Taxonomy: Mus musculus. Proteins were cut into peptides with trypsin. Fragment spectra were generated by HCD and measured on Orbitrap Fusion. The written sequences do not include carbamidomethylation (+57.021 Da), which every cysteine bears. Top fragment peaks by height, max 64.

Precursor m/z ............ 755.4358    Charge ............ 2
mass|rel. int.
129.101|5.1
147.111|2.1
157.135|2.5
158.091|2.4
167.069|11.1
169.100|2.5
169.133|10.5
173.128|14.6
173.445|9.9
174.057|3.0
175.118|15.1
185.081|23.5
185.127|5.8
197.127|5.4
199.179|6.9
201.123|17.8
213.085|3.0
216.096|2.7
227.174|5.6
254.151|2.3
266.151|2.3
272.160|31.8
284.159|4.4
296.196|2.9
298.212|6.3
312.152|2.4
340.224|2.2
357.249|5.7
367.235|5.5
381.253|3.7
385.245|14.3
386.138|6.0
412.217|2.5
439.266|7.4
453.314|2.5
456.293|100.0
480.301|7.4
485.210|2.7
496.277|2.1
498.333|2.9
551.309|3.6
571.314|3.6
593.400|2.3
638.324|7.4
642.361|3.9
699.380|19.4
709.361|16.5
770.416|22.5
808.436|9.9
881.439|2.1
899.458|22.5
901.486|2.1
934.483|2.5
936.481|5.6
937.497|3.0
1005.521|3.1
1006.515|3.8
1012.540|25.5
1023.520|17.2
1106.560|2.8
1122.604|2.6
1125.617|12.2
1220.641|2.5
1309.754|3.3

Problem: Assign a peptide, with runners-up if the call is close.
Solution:
1. TVALLLEAGADPALR | 0.99

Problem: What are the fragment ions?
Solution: 157.135 is internal AL-CO; 158.091 is y1-NH3; 173.128 is a2; 175.118 is y1; 185.127 is internal AL; 199.179 is internal LL-CO; 201.123 is b2; 213.085 is internal DP; 227.174 is internal LL; 254.151 is b3-H2O; 272.160 is b3; 298.212 is internal ALL; 357.249 is a4; 367.235 is b4-H2O; 385.245 is b4; 439.266 is y4-NH3; 456.293 is y4; 498.333 is b5; 571.314 is y5; 593.400 is b6-H2O; 642.361 is y6; 699.380 is y7; 770.416 is y8; 881.439 is y9-H2O; 899.458 is y9; 1012.540 is y10; 1125.617 is y11; 1309.754 is y13

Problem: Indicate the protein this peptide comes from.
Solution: Ankyrin repeat domain 29 (Ankrd29, D3YVV3), residues 258 to 272.

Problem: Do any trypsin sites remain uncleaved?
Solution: It has none.